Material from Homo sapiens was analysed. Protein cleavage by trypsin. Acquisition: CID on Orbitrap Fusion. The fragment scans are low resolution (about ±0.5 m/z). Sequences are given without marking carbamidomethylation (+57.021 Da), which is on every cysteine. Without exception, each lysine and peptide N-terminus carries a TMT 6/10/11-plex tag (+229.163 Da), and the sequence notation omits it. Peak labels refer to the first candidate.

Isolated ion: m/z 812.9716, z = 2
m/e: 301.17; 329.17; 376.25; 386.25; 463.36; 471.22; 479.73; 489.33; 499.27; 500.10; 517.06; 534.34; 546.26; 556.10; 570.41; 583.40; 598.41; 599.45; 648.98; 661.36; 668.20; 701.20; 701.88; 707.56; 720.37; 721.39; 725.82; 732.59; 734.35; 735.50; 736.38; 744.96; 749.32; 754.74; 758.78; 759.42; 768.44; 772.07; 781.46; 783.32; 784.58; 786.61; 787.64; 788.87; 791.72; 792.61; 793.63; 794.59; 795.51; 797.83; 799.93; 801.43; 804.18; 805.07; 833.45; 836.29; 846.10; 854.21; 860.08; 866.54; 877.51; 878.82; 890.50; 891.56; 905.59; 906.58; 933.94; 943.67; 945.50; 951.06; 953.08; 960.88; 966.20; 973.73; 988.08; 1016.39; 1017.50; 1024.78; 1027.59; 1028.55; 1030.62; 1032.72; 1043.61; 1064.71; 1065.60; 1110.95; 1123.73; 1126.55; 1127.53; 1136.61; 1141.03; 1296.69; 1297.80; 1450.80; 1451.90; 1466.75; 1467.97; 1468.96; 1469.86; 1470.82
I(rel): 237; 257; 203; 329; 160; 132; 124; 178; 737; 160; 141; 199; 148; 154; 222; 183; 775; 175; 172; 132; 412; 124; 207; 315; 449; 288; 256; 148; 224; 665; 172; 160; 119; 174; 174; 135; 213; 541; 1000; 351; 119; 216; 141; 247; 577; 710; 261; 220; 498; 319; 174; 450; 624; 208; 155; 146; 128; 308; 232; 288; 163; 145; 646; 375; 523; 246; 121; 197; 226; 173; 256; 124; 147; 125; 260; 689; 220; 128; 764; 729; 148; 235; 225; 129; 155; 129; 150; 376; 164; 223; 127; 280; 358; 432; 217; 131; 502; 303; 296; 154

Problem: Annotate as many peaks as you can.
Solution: 720.37 is y6, 833.45 is y7 +L, 890.50 is y8 +G, 1027.59 is y9 +H, 1126.55 is y10 +V, 1296.69 is y12 +GL, 648.98 is y12^2, 329.17 is b1 +V, 386.25 is b2 +G, 499.27 is b3 +L, 598.41 is b4 +V, 735.50 is b5 +H, 792.61 is b6 +G, 905.59 is b7 +L, 1450.80 is b12, 301.17 is a1, 570.41 is a4, 804.18 is precursor-18^2, 500.10 is b3 13C, 599.45 is b4 13C, 736.38 is b5 13C, 793.63 is b6 13C, 891.56 is y8 13C, 906.58 is b7 13C, 1127.53 is y10 13C, 1451.90 is b12 13C

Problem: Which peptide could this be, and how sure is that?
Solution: {"VGLVHGLPYVADR": "99%"}

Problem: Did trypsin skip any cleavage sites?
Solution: No missed sites.

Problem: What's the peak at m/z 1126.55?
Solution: The peak at m/z 1126.55 is the ion y10, which here means the last 10 residues (VHGLPYVADR), charge 1+.